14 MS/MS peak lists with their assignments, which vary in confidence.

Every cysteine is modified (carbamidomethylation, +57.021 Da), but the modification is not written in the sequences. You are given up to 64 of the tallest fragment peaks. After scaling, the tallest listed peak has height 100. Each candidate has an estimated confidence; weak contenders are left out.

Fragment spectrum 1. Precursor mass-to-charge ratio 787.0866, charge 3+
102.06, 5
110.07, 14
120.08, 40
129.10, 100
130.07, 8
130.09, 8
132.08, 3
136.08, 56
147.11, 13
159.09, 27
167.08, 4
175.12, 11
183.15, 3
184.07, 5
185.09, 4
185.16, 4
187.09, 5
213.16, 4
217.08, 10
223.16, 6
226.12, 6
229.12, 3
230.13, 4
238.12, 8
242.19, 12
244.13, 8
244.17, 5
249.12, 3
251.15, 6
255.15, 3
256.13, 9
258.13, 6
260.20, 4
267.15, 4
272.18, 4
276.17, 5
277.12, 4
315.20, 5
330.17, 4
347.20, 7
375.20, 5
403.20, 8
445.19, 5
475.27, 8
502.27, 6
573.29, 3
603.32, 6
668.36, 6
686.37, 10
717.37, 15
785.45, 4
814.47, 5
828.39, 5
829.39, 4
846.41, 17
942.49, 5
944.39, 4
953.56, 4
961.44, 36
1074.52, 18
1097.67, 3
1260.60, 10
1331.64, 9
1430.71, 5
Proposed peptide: LKSEIDKIVAWLDENQQATR as its M+2 isotope
Est. probability: 98%
Runners-up: none
Marked peaks: {"102.06": "E immonium", "159.09": "W immonium", "175.12": "y1", "242.19": "b2", "276.17": "y2", "330.17": "int. SEI", "347.20": "y3", "445.19": "int. SEID", "475.27": "y4", "603.32": "y5", "668.36": "b6-H2O", "686.37": "b6", "717.37": "y6", "814.47": "b7", "828.39": "y7-H2O", "829.39": "y7-NH3", "846.41": "y7", "961.44": "y8", "1074.52": "y9", "1260.60": "y10", "1331.64": "y11", "1430.71": "y12"}

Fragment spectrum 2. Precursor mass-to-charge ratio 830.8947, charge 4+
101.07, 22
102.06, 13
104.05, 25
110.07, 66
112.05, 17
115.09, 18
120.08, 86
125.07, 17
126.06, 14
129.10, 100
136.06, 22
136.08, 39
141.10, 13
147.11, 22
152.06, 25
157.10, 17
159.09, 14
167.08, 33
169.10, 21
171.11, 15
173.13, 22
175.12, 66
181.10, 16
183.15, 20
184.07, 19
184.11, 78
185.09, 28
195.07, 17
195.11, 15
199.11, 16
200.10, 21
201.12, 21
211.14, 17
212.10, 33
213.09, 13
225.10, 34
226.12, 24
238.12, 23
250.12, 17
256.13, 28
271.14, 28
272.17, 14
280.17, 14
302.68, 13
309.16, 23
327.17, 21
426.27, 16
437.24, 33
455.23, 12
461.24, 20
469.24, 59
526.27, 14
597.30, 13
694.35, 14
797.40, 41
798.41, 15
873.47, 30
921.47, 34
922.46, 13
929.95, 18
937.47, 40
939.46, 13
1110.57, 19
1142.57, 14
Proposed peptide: no confident match

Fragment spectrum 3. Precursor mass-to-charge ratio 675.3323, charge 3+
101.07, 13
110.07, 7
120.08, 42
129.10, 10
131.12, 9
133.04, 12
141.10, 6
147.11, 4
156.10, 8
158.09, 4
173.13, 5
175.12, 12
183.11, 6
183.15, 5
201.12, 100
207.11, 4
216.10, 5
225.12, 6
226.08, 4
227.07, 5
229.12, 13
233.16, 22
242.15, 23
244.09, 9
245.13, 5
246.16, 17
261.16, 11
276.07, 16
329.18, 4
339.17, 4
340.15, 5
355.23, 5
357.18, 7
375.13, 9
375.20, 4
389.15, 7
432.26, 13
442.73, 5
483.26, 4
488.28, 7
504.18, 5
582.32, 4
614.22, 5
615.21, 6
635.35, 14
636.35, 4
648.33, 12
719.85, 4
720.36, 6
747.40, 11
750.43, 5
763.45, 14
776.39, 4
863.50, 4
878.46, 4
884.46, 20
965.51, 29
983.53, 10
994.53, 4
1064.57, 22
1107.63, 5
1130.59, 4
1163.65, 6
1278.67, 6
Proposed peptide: DIQDLCDVVSDKFLEAR as its M+1 isotope
Est. probability: 99%
Runners-up: none
Marked peaks: {"101.07": "Q immonium", "120.08": "F immonium", "133.04": "C(cam) immonium", "158.09": "y1-NH3", "175.12": "y1", "201.12": "a2", "216.10": "int. QD-CO", "229.12": "b2", "233.16": "int. FL-CO", "242.15": "int. IQ", "244.09": "int. QD", "246.16": "y2", "261.16": "int. FL", "276.07": "int. CD", "329.18": "a3", "339.17": "b3-H2O", "340.15": "b3-NH3", "357.18": "b3", "375.13": "int. CDV", "375.20": "y3", "389.15": "int. DLC", "483.26": "y8++", "488.28": "y4", "504.18": "int. DLCD", "582.32": "y10++", "635.35": "y5", "719.85": "y12++", "720.36": "y12++ isotope", "763.45": "y6", "776.39": "y13++", "878.46": "y7", "965.51": "y8", "1064.57": "y9", "1163.65": "y10", "1278.67": "y11"}

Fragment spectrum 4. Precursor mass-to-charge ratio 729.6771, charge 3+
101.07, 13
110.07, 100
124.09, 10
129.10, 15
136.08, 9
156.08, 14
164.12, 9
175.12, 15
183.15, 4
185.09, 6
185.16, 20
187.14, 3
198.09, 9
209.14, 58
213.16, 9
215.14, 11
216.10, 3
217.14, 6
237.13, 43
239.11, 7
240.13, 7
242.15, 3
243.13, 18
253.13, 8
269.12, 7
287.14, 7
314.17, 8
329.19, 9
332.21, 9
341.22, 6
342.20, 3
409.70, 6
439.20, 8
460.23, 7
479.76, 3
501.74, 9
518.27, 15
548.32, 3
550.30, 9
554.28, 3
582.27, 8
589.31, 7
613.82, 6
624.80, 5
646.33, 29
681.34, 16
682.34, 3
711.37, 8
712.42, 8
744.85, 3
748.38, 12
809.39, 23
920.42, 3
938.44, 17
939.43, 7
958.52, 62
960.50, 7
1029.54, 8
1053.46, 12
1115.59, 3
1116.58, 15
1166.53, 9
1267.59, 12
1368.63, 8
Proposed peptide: HVLEAMHTTLDEYGAGAGGTR as its M+1 isotope
Est. probability: 99%
Runners-up: none
Marked peaks: {"110.07": "H immonium", "136.08": "Y immonium", "175.12": "y1", "185.16": "int. VL-CO", "187.14": "int. TL-CO", "198.09": "int. GGT-H2O", "209.14": "a2", "213.16": "int. VL", "215.14": "int. TL", "216.10": "int. GGT", "237.13": "b2", "239.11": "int. HT", "240.13": "b4++", "243.13": "int. LE", "314.17": "int. LEA", "332.21": "b3-H2O", "342.20": "int. VLE", "409.70": "b7++", "460.23": "b8++", "501.74": "b9-H2O++", "518.27": "y6", "550.30": "b5", "589.31": "y7", "624.80": "b11++", "646.33": "y8", "681.34": "b6", "744.85": "y15-NH3++", "809.39": "y9", "920.42": "y10-H2O", "938.44": "y10", "1053.46": "y11", "1115.59": "b10-H2O", "1116.58": "b10-H2O isotope", "1166.53": "y12", "1267.59": "y13", "1368.63": "y14"}

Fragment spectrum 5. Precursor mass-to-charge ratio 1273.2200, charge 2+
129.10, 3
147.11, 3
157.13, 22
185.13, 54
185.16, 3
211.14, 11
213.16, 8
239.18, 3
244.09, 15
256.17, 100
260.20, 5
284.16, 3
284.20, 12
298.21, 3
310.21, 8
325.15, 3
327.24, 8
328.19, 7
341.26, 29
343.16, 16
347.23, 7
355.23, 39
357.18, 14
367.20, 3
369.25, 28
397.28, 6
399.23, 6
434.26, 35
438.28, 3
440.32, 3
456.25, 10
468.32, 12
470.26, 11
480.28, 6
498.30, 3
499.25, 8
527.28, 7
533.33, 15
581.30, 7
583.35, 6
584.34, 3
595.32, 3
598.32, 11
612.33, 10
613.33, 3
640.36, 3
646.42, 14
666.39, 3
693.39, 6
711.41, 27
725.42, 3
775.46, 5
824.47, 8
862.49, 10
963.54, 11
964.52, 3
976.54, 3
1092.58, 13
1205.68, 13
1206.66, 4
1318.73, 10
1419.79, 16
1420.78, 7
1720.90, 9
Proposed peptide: IAAIVDQISTLTLLETSELVSSLK as its M+1 isotope
Est. probability: 99%
Runners-up: none
Marked peaks: {"129.10": "y1-H2O", "147.11": "y1", "157.13": "a2", "185.13": "b2", "185.16": "int. IV-CO", "213.16": "int. IV", "244.09": "int. DQ", "256.17": "b3", "260.20": "y2", "284.20": "int. AIV", "328.19": "int. IVD", "341.26": "a4", "343.16": "int. VDQ", "347.23": "y3", "355.23": "int. AAIV", "357.18": "int. DQI", "369.25": "b4", "399.23": "int. AIVD", "434.26": "y4", "440.32": "a5", "456.25": "int. IVDQ", "468.32": "b5", "533.33": "y5", "583.35": "b6", "646.42": "y6", "693.39": "b7-H2O", "711.41": "b7", "775.46": "y7", "862.49": "y8", "963.54": "y9", "1092.58": "y10", "1205.68": "y11", "1419.79": "y13"}

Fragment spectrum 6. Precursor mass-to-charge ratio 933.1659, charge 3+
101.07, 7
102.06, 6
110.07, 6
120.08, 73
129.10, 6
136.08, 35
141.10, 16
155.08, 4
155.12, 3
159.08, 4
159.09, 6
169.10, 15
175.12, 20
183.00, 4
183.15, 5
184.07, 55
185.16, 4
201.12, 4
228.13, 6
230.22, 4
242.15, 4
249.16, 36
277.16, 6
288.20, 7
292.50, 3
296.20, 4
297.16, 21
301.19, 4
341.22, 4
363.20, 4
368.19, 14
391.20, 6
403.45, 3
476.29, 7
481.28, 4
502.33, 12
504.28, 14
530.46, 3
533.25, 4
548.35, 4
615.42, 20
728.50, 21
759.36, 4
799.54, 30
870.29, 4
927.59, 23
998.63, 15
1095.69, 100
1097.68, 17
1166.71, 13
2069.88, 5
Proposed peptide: YIAGVITEFESGTDFAPAQAILTLLR as its M+1 isotope
Est. probability: 90%
Runners-up: none
Marked peaks: {"101.07": "Q immonium", "102.06": "E immonium", "120.08": "F immonium", "136.08": "Y immonium", "141.10": "int. AP-CO", "159.08": "int. GT", "169.10": "int. AP", "175.12": "y1", "228.13": "int. AGV", "242.15": "int. IAG", "249.16": "a2", "277.16": "b2", "288.20": "y2", "297.16": "int. PAQ", "341.22": "int. IAGV", "368.19": "int. APAQ", "476.29": "a5", "481.28": "int. PAQAI", "502.33": "y4", "504.28": "b5", "548.35": "y10++", "615.42": "y5", "728.50": "y6", "799.54": "y7", "927.59": "y8", "998.63": "y9", "1095.69": "y10", "1166.71": "y11"}

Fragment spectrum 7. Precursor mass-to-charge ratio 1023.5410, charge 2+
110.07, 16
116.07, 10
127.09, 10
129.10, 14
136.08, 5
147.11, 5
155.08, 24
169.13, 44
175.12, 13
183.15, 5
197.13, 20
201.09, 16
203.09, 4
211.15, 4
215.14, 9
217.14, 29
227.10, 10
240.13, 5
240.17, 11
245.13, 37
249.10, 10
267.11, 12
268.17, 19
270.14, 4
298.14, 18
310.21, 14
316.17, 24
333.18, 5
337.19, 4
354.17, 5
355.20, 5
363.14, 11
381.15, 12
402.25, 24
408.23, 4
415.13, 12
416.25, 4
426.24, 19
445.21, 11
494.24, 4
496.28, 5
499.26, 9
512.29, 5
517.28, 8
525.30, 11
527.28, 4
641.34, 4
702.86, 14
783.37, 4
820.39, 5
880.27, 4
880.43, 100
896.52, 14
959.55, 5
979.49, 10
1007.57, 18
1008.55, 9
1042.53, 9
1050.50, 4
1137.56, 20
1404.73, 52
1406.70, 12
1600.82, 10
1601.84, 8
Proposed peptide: LMAEPVPGISAVPHEDNLR as its M+1 isotope
Est. probability: 90%
Runners-up: none
Marked peaks: {"110.07": "H immonium", "127.09": "int. PG-CO", "155.08": "int. PG", "169.13": "int. PV-CO", "175.12": "y1", "197.13": "int. PV", "201.09": "int. AE", "203.09": "int. MA", "217.14": "a2", "227.10": "int. EP", "245.13": "b2", "249.10": "int. HE-H2O", "267.11": "int. HE", "268.17": "int. PGI", "298.14": "int. AEP", "316.17": "b3", "355.20": "int. PGIS", "402.25": "y3", "426.24": "int. PGISA", "445.21": "b4", "499.26": "y4-H2O", "517.28": "y4", "525.30": "int. PGISAV", "641.34": "b6", "702.86": "y13++", "783.37": "y6", "880.43": "y7", "979.49": "y8", "1137.56": "y10", "1404.73": "y13", "1600.82": "y15"}

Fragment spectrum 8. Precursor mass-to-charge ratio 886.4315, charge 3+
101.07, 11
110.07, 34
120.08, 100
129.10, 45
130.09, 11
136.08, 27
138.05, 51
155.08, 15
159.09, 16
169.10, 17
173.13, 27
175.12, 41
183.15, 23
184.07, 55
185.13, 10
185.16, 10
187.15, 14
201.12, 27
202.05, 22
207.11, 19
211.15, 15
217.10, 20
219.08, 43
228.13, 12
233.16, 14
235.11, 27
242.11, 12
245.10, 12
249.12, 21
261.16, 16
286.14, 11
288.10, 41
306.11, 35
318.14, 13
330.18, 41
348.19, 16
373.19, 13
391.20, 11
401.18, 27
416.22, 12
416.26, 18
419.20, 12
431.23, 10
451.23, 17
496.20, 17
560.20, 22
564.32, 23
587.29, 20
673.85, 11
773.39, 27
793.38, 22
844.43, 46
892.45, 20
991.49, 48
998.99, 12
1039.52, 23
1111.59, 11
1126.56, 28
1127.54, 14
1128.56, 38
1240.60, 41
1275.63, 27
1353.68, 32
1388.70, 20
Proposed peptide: FSLFTPM(+15.99)EADILFHFASVGNPSGR as its M+1 isotope
Est. probability: 90%
Runners-up: none
Marked peaks: {"110.07": "H immonium", "120.08": "F immonium", "175.12": "y1", "207.11": "a2", "217.10": "b2-H2O", "235.11": "b2", "242.11": "int. PSG", "330.18": "b3-H2O", "348.19": "b3", "416.22": "y4", "560.20": "int. PM(+15.99)EAD", "587.29": "y6", "773.39": "y8", "844.43": "y9", "991.49": "y10", "1128.56": "y11", "1275.63": "y12", "1388.70": "y13"}

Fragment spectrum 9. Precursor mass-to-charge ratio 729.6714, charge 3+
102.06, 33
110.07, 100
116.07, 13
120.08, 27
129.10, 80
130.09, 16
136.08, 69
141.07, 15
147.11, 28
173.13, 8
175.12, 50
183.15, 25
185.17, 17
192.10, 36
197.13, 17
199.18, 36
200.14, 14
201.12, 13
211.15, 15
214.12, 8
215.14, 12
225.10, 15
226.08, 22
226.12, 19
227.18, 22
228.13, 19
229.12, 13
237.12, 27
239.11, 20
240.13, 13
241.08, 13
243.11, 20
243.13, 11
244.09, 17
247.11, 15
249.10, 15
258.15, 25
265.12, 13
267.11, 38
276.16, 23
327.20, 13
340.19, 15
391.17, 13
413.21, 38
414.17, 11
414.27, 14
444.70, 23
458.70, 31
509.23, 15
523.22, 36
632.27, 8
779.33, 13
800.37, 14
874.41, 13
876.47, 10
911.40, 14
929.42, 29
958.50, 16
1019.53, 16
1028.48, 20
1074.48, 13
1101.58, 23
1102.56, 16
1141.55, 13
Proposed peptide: YTTHEFHELVENCIHEK as its M+1 isotope
Est. probability: 99%
Runners-up: none
Marked peaks: {"102.06": "E immonium", "110.07": "H immonium", "120.08": "F immonium", "129.10": "y1-H2O", "130.09": "y1-NH3", "136.08": "Y immonium", "147.11": "y1", "201.12": "int. VE-CO", "215.14": "int. EL-CO", "226.08": "int. EN-H2O", "229.12": "int. VE", "237.12": "a2", "239.11": "int. TH", "243.11": "b4-H2O++", "243.13": "int. EL", "244.09": "int. EN", "247.11": "b2-H2O", "249.10": "int. HE-H2O", "258.15": "y2-H2O", "265.12": "b2", "267.11": "int. HE", "276.16": "y2", "413.21": "y3", "414.17": "int. HEF", "458.70": "b7++", "523.22": "b8++", "632.27": "b5", "800.37": "y6", "911.40": "y7-H2O", "929.42": "y7", "1028.48": "y8"}

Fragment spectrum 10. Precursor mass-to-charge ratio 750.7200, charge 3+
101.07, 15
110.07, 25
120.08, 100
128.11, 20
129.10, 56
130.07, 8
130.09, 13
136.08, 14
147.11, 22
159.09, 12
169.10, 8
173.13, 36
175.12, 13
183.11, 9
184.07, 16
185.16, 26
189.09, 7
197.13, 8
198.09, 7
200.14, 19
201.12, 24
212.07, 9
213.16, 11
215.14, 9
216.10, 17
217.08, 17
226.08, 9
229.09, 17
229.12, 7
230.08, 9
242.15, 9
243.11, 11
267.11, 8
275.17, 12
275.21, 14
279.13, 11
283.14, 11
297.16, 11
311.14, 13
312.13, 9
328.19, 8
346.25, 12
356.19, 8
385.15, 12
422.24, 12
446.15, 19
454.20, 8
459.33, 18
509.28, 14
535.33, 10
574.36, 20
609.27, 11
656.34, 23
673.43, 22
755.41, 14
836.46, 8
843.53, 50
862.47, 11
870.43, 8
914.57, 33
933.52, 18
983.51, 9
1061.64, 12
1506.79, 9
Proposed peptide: VTNNNTVSENDFAGLVDLAKK as its M+1 isotope
Est. probability: 90%
Runners-up: none
Marked peaks: {"120.08": "F immonium", "129.10": "y1-H2O", "130.09": "y1-NH3", "147.11": "y1", "173.13": "a2", "183.11": "b2-H2O", "201.12": "b2", "242.15": "int. AGL", "275.21": "y2", "297.16": "b3-H2O", "346.25": "y3", "446.15": "int. SEND", "459.33": "y4", "574.36": "y5", "673.43": "y6", "843.53": "y8", "914.57": "y9", "1061.64": "y10", "1506.79": "y14"}

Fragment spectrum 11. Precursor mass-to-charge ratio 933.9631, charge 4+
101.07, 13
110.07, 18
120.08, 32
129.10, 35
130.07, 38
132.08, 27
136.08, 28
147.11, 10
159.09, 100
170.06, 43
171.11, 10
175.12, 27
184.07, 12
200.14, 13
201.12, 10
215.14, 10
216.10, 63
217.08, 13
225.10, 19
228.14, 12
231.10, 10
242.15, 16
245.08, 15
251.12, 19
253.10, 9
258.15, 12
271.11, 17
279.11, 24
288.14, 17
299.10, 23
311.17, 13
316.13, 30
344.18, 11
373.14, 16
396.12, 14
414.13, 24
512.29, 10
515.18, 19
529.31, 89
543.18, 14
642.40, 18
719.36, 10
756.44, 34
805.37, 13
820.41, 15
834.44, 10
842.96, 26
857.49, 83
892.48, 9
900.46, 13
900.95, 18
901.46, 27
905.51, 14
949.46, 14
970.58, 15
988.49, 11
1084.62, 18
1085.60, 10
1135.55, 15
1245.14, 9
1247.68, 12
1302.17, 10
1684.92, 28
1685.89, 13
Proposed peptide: WEDEAGVTELISEQVSHHPPATAYNITNLPTGVR as its M+1 isotope
Est. probability: 85%
Runners-up: none
Marked peaks: {"101.07": "Q immonium", "110.07": "H immonium", "136.08": "Y immonium", "159.09": "W immonium", "175.12": "y1", "200.14": "int. QV-CO", "201.12": "int. VT", "215.14": "int. IT", "217.08": "int. SE", "228.14": "int. QV", "231.10": "int. TE", "245.08": "int. ED", "258.15": "int. GVT", "288.14": "a2", "316.13": "b2", "344.18": "int. TEL", "373.14": "int. DEAG", "512.29": "y5-NH3", "529.31": "y5", "642.40": "y6", "756.44": "y7", "834.44": "y16-NH3++", "842.96": "y16++", "857.49": "y8", "970.58": "y9", "1084.62": "y10", "1245.14": "y23++", "1247.68": "y11", "1684.92": "y16"}

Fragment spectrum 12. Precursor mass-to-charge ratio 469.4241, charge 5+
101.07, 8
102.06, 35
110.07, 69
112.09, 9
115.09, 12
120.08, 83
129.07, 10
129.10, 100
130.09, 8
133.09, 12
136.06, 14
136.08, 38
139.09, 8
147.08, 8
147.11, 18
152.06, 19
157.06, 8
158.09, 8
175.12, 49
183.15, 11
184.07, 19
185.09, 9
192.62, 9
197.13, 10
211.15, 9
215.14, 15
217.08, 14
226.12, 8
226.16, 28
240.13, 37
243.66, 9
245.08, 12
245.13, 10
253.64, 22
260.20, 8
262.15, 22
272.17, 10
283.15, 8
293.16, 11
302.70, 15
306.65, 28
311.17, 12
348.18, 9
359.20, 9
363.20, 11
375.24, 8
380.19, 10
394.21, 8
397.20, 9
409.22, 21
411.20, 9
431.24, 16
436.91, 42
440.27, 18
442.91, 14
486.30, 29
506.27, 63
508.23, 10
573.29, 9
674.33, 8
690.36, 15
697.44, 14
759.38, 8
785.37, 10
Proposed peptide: EKATSDEEIEKPKS(+79.97)PSPFSR as its M+1 isotope
Est. probability: 80%
Runners-up: none
Marked peaks: {"102.06": "a1", "112.09": "R-NH3 immonium", "120.08": "F immonium", "158.09": "y1-NH3", "175.12": "y1", "240.13": "b2-H2O", "245.13": "y2-NH3", "253.64": "y4++", "262.15": "y2", "311.17": "b3-H2O", "380.19": "y7-H3PO4++", "409.22": "y3", "506.27": "y4", "690.36": "y6", "759.38": "y7-H3PO4"}

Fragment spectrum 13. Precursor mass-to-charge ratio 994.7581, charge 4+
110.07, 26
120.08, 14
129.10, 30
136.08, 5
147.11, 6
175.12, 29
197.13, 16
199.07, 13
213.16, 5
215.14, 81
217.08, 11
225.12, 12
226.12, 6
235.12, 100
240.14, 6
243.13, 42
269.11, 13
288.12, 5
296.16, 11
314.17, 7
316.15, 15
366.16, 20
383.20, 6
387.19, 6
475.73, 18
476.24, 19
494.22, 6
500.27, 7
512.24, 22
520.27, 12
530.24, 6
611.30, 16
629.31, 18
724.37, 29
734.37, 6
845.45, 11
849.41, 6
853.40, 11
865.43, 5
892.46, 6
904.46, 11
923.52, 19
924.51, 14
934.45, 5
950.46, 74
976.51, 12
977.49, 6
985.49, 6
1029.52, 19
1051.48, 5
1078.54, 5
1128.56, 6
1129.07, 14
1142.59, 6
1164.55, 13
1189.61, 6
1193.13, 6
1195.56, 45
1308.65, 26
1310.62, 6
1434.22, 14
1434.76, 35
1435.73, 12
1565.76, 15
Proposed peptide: ELASEVLPHMPTAVDKPTLEHIGTVIGSTPEGFHAHR as its M+2 isotope
Est. probability: 90%
Runners-up: none
Marked peaks: {"110.07": "H immonium", "120.08": "F immonium", "175.12": "y1", "199.07": "int. SE-H2O", "213.16": "int. VL", "215.14": "a2", "217.08": "int. SE", "225.12": "b2-H2O", "235.12": "int. PH", "243.13": "b2", "269.11": "int. HM", "288.12": "int. ASE", "296.16": "b3-H2O", "314.17": "b3", "316.15": "int. SEV", "366.16": "int. PHM", "383.20": "b4-H2O", "387.19": "int. ASEV", "475.73": "y8++", "476.24": "y8++ isotope", "512.24": "b5-H2O", "520.27": "y4", "530.24": "b5", "611.30": "b6-H2O", "629.31": "b6", "724.37": "y6", "853.40": "y7", "950.46": "y8", "976.51": "b9", "1029.52": "y19++", "1128.56": "y21++", "1129.07": "y21++ isotope", "1195.56": "y11", "1308.65": "y12", "1434.22": "y27++", "1565.76": "y15"}

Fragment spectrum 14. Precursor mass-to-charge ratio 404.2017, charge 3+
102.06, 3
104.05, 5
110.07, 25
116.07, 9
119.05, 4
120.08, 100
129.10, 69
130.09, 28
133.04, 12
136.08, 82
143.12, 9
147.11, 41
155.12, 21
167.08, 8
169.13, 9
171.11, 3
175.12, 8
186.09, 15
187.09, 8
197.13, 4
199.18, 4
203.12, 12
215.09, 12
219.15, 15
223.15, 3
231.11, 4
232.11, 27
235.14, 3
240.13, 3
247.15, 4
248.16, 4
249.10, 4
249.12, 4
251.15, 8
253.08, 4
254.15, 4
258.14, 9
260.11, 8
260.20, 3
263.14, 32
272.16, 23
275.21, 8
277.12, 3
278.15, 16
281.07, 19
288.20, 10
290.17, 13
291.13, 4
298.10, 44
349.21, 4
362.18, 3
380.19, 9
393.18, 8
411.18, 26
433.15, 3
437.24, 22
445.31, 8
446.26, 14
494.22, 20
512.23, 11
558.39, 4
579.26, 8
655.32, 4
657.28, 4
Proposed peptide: CHLTYVFE(+14.02)K
Est. probability: 90%
Runners-up: none
Marked peaks: {"110.07": "H immonium", "120.08": "F immonium", "129.10": "y1-H2O", "130.09": "y1-NH3", "133.04": "a1", "136.08": "Y immonium", "147.11": "y1", "219.15": "int. VF-CO", "223.15": "int. HL-CO", "235.14": "int. YV-CO", "247.15": "int. VF", "251.15": "int. HL", "263.14": "int. YV", "272.16": "y2-H2O", "290.17": "y2", "291.13": "int. FE(+14.02)", "298.10": "b2", "411.18": "b3", "437.24": "y3", "494.22": "b4-H2O", "512.23": "b4", "657.28": "b5-H2O"}

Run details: The sample derives from Neurospora crassa. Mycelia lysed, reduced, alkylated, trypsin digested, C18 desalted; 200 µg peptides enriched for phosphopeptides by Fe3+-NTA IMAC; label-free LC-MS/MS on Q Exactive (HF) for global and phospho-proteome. Protein digestion was performed with trypsin.